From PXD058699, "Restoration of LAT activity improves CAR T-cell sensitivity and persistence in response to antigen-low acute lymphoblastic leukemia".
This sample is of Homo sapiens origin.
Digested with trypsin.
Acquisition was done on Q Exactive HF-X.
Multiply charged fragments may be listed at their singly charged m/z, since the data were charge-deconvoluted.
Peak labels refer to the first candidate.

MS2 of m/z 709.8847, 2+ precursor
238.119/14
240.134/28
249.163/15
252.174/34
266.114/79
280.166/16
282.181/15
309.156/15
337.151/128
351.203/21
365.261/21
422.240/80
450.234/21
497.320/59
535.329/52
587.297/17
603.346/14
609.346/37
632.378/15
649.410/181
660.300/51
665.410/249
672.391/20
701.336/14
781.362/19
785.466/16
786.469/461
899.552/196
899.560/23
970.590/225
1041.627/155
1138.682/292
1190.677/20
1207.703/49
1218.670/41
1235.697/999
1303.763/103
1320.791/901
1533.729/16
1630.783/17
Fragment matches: PAA internal at 240.134; y2 at 252.174; b3-H3PO4 at 280.166; b4-H3PO4 at 351.203; y3 at 365.261; b5-H3PO4 at 422.240; b6-H3PO4 at 535.329; y6-NH3 at 632.378; y6 at 649.410; y7 at 786.469; y8 at 899.552; y9 at 970.590; y10 at 1041.627; y11 at 1138.682; y12-H3PO4 at 1207.703
Proposed sequence: LS(+79.97)PAALHNGLLAR(+6.02)
Est. probability: 99%
Runners-up: n/a
Elemental formula: C53[13C]6H102N19O19P
Calculated monoisotopic mass: 1417.7538 Da
Precursor error: +0.7 ppm
Bonds covered: 8 of 12
Organism: Homo sapiens
Stretches of unproven order: L1-S2, N8-L10, A12-R13